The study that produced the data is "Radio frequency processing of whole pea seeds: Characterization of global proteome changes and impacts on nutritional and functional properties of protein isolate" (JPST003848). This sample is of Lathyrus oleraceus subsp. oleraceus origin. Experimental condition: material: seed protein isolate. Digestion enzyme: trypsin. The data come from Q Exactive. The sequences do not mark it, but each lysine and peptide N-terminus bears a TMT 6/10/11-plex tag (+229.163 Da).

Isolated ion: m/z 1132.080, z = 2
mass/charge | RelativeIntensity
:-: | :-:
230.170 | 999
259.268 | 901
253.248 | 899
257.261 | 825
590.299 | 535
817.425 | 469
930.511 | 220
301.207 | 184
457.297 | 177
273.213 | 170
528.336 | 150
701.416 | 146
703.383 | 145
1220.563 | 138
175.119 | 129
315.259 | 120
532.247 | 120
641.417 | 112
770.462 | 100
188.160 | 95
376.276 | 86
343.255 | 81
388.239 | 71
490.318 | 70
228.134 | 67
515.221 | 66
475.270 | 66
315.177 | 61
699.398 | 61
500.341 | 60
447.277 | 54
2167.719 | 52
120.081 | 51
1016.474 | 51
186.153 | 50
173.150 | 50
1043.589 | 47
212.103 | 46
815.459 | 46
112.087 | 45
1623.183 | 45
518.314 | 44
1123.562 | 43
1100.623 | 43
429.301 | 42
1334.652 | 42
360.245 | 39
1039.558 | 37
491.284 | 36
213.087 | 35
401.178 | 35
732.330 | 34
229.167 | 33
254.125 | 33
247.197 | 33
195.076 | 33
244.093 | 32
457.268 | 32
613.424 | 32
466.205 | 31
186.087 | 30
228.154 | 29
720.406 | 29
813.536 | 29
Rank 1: ASSDLNLIGFGINAENNER
Est. probability: 99%
Modified residues: only the fixed ones
Chemical formula: C93[13C]4H156N27[15N]O34
Calculated monoisotopic mass: 2262.1443 Da
Cleavages seen: 13 of 18
Neutral mass: 2262.145 Da
Cleavage: one end was not made by the enzyme
What each peak is: intact tag at 230.17, b4 at 590.30, b6 at 817.43, b7 at 930.51, b1 at 301.21, a1 at 273.21, b5 at 703.38, y11 at 1220.56, y1 at 175.12, y4 at 532.25, b2 at 388.24, y4-NH3 at 515.22, b3 at 475.27, a3 at 447.28, imm. F at 120.08, y9 at 1016.47, b8 at 1043.59, imm. R-NH3 at 112.09, prec-NH3^2 at 1123.56, b9 at 1100.62, a2 at 360.25, y3-NH3 at 401.18, y6 at 732.33